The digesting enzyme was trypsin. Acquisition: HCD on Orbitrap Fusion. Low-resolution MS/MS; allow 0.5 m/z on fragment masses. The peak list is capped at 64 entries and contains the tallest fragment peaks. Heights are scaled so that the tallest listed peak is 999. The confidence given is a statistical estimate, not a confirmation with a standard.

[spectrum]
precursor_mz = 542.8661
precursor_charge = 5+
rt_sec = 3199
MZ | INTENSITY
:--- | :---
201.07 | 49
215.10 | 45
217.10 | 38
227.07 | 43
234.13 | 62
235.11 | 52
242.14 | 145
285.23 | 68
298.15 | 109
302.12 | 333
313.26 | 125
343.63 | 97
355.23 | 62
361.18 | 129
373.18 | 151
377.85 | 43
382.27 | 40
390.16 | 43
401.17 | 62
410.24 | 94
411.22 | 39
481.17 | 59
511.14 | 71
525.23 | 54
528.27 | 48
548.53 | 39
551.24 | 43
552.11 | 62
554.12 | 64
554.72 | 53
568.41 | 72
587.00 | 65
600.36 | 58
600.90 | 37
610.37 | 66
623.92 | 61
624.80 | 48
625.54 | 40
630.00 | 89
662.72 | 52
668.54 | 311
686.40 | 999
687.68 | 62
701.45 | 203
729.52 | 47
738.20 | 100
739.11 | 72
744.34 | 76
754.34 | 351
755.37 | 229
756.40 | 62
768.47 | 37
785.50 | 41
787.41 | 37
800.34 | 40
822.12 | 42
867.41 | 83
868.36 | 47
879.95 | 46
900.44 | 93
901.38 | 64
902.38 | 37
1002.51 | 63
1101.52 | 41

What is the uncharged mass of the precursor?
Evaluating 5 × (m/z − 1.00728) gives 2709.294 Da.

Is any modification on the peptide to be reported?
No, nothing to report.

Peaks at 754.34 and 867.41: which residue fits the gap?
They sit 113.07 apart, and that matches leucine or isoleucine (L/I) (residue mass 113.08).

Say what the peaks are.
y2 +SK (234.13) | y4 +YM (528.27) | y6 +PE (754.34) | y7 +I (867.41) | y9 +PH (1101.52) | y9²⁺ (551.24) | y12²⁺ +EIN (729.52) | y14²⁺ +GK (822.12) | y16³⁺ +ED (630.00) | y18³⁺ +VD (701.45) | b3 +AGL (242.14) | b4 +A (313.26) | b5 +P (410.24) | b7 +AE (610.37) | y2-NH3 (217.10) | y19-H2O³⁺ (738.20) | a4 (285.23) | a5 (382.27) | y7+i (868.36)

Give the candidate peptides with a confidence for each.
AGLAPAEVDEDGKEINPHIPEYMSK (99%)